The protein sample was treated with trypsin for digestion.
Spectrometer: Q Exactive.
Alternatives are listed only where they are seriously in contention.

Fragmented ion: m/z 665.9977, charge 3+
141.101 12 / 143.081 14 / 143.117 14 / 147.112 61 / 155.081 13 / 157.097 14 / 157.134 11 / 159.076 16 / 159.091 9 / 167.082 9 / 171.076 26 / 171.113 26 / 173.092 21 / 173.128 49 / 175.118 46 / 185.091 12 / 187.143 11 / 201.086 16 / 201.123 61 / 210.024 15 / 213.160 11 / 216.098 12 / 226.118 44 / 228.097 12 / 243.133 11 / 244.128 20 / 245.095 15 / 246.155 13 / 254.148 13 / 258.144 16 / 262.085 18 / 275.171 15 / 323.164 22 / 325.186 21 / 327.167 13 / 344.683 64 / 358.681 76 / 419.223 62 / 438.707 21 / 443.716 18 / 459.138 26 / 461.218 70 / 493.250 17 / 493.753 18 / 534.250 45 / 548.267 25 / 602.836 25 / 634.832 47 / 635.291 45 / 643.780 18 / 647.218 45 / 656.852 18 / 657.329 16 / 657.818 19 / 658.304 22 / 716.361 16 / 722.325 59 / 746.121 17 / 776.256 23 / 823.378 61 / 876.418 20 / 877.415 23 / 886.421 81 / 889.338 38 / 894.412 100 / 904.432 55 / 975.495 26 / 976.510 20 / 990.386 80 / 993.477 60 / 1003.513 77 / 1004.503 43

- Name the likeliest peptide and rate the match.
  * FRPM[Oxidation]PASTVVATSTDGSQK 99%

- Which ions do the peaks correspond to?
  143.117 int. VA-28, 147.112 y1, 159.076 int. AS, 171.113 int. VA, 173.092 y3-17^2+, 173.128 int. TV-28, 201.123 int. TV, 216.098 int. SQ, 245.095 int. PM[Oxidation], 258.144 y2-17, 275.171 y2, 323.164 b5^2+, 358.681 b6^2+, 419.223 y4, 438.707 y9-18^2+, 443.716 b8-18^2+, 493.250 b9-18^2+, 493.753 b9-18^2+ 13C, 534.250 y5, 548.267 b4, 635.291 y6, 716.361 b6, 722.325 y7, 823.378 y8, 876.418 y9-18, 886.421 b8-18, 894.412 y9, 904.432 b8, 993.477 y10, 1003.513 b9

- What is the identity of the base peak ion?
  The ion at m/z 894.412 is y9, corresponding to the last 9 residues (ATSTDGSQK), charge 1+.

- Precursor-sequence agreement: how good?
  Error -0.9 ppm vs. calculated m/z 665.9983.